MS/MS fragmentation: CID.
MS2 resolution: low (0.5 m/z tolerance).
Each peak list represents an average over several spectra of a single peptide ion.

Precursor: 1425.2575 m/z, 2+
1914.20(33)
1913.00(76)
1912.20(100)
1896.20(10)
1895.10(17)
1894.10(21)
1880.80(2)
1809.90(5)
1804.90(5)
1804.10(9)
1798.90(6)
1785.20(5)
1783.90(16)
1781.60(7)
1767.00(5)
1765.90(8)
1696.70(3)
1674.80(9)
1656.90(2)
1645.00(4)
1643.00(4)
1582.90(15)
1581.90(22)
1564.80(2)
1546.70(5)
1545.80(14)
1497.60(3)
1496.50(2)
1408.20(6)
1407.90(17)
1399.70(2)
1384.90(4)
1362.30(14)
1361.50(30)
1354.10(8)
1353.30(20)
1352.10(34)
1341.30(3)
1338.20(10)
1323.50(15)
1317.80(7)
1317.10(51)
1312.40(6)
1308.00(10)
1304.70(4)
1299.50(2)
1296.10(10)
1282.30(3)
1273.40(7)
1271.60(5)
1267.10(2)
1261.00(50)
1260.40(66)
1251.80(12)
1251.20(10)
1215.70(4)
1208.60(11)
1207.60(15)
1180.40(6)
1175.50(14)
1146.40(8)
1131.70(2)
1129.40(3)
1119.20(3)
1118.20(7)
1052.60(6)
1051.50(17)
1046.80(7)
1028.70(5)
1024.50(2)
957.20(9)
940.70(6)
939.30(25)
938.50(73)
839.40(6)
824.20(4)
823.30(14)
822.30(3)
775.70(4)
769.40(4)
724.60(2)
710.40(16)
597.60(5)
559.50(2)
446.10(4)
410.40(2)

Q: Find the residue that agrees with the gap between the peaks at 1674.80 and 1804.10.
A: The spacing comes out at 129.30. That corresponds to glutamate (E), residue mass 129.04.

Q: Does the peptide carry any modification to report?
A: Yes, it carries carbamidomethylation on C5.

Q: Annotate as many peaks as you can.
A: 1912.20 is y17, 1913.00 is y17 13C, 938.50 is b8, 1260.40 is b22++, 1317.10 is b23++, 1352.10 is b24++, 1894.10 is y17-H2O, 1895.10 is y17-H2O 13C, 1051.50 is b9, 710.40 is b6, 1207.60 is b10, 823.30 is b7, 1175.50 is y11, 1545.80 is y14 or b13, 1208.60 is b10 13C, 1804.10 is b15, 1674.80 is b14, 1146.40 is b20++, 1046.80 is y10, 1798.90 is y16, 1052.60 is b9 13C, 1271.60 is y22++, 1804.90 is b15 13C, 1643.00 is y15, 824.20 is b7 13C, 446.10 is y4, 559.50 is y5, 1656.90 is b14-H2O, 1399.70 is b12-H2O

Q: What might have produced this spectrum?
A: VAHEC(cam)ILDIRPLKEETGISELDIAK (confident)

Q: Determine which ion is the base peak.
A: m/z 1912.20 is identified as y17, representing the last 17 residues (IRPLKEETGISELDIAK), charge 1+.